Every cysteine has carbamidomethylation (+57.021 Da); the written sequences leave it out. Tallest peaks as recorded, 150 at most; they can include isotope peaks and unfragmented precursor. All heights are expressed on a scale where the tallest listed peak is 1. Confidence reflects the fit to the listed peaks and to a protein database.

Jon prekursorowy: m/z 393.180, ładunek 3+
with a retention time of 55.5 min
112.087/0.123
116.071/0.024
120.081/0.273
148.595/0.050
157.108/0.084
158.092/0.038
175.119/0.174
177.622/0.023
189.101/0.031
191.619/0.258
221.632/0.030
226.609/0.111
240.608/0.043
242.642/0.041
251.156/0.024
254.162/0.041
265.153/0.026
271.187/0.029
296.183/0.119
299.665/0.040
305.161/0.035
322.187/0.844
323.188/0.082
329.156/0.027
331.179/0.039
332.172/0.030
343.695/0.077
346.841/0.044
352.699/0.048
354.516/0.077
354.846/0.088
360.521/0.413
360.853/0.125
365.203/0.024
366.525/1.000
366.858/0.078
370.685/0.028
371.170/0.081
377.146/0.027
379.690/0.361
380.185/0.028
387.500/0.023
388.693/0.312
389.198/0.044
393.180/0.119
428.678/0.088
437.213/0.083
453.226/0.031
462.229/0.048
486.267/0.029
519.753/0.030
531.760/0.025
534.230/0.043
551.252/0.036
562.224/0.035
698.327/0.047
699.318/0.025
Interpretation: RRS[+79.9663]FNDFR
Confidence: 0.99
Modified residues: phosphorylation on S3 | Chemical formula: C47H73N18O16P | Matched intensity: 58% | Cleavages seen: 6 of 7 | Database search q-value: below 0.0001 | Protein: Phosphatidylinositol 4-kinase alpha (PI4KA, P42356) | Residues: 228-235 | Taxon: Homo sapiens | Measured neutral mass: 1176.518 Da | Residues whose order the peaks leave open: none
Assignments:
- y1, 175.12
- y2, 322.19
- y3, 437.21
- y4, 551.25
- y5, 698.33
- b2++, 157.11
- b3++, 240.61
- b6++, 428.68
- y1-NH3, 158.09
- y2-NH3, 305.16
- y4-NH3, 534.23
- y7-H3PO4++, 462.23
- b2-NH3, 296.18
- b2-NH3++, 148.60
- b3-H3PO4++, 191.62
- b4-H3PO4++, 265.15
- b6-H3PO4++, 379.69
- b7-H3PO4++, 453.23
- precursor-H3PO4+++, 360.52
- precursor-NH3+++, 387.50
- precursor+++, 393.18
- internal FND, 377.15
- R-NH3 immonium, 112.09
- F immonium, 120.08
- y2 isotope, 323.19
- precursor-H3PO4+++ isotope, 360.85

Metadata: The sample is from Homo sapiens. Sample conditions: health: multiple myeloma; strain: MM.1S; extract: phosphopeptide enrichment (Fe3+-IMAC). Peptides were produced with trypsin as the protease. Fragmentation was carried out by HCD, with Q Exactive Plus as the instrument.